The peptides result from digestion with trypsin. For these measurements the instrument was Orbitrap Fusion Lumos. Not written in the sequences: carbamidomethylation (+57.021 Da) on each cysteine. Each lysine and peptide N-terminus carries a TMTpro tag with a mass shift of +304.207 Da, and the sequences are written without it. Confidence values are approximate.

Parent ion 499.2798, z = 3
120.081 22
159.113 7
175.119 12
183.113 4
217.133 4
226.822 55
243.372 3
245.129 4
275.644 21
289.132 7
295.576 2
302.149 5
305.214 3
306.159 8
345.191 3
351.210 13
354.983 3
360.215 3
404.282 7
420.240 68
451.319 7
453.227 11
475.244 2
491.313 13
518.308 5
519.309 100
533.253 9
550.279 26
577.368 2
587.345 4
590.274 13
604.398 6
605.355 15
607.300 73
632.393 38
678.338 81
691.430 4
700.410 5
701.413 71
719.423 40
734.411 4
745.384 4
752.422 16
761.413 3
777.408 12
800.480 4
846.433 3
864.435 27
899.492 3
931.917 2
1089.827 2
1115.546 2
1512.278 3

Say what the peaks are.
519.309 (b2); 678.338 (y6); 607.300 (y5); 701.413 (b4-H2O); 420.240 (b1); 719.423 (b4); 632.393 (b3); 864.435 (y8); 550.279 (y4); 120.081 (imm F); 275.644 (y4²⁺); 590.274 (y5-NH3); 491.313 (a2); 777.408 (y7); 175.119 (y1); 453.227 (y3); 533.253 (y4-NH3); 306.159 (y2); 289.132 (y2-NH3); 604.398 (a3); 302.149 (int GPF); 691.430 (a4); 217.133 (int PF-CO); 800.480 (b5-H2O); 245.129 (int PF); 846.433 (y8-H2O); 305.214 (intact tag)

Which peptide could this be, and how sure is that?
#1 DVLSVAGPFMR (prob. 99%)

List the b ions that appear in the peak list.
b1, b2, b3 and b4.

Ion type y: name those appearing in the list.
y1, y2, y3, y4, y5, y6, y7 and y8.

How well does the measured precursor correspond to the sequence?
Expected m/z 499.2803; deviation -0.9 ppm.

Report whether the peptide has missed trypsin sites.
No missed cleavages.